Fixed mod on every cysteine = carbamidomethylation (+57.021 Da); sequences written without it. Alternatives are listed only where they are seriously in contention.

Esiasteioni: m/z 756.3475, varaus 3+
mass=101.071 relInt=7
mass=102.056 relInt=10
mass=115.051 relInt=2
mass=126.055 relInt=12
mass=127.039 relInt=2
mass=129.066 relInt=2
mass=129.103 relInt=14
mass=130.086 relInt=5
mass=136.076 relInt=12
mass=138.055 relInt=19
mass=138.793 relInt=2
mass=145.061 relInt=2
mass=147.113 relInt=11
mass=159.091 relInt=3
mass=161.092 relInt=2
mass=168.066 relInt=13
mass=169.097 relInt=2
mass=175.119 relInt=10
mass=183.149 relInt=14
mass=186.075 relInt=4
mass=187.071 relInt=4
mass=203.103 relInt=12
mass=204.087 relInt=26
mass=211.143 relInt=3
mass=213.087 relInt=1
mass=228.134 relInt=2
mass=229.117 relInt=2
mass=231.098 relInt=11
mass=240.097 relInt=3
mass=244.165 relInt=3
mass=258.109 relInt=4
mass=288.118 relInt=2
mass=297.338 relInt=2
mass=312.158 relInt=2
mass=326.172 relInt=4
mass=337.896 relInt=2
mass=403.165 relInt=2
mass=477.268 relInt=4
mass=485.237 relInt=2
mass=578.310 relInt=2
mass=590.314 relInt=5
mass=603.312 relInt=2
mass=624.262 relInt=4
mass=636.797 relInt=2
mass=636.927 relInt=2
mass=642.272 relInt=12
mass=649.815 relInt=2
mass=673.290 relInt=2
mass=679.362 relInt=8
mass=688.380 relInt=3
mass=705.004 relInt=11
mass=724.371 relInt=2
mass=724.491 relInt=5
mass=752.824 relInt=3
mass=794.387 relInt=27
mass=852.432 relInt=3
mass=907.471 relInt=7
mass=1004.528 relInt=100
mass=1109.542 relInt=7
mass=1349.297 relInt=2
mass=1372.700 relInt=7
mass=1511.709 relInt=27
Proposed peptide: TESGSTQGGQSGGEPLDTTGSSVK (confidence 90%)
Elemental formula: C89H147N27O42
Protein match: EGF-like domain-containing protein (27H14.90, Q585S0)
Residues: 292-315
Taxon: Trypanosoma brucei
Order taken from the database: T1-E2, S3-E14, G20-V23
Peaks accounted for: 147.113 y1; 477.268 y5; 578.310 y6; 679.362 y7; 794.387 y8; 907.471 y9; 1004.528 y10; 231.098 b2; 129.103 y1-18; 130.086 y1-17; 213.087 b2-18; 203.103 a2; 326.172 int(PLD); 101.071 imm Q; 102.056 imm E

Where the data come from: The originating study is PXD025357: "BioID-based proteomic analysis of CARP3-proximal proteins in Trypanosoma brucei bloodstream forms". Sampled organism(s): Trypanosoma brucei. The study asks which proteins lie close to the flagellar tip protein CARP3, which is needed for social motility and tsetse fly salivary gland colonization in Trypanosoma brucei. Recorded for this sample: material: cells; time: bloodstream form. The protease used was trypsin. Acquired on Q Exactive. The software merged each recognised isotope cluster into one peak at charge 1.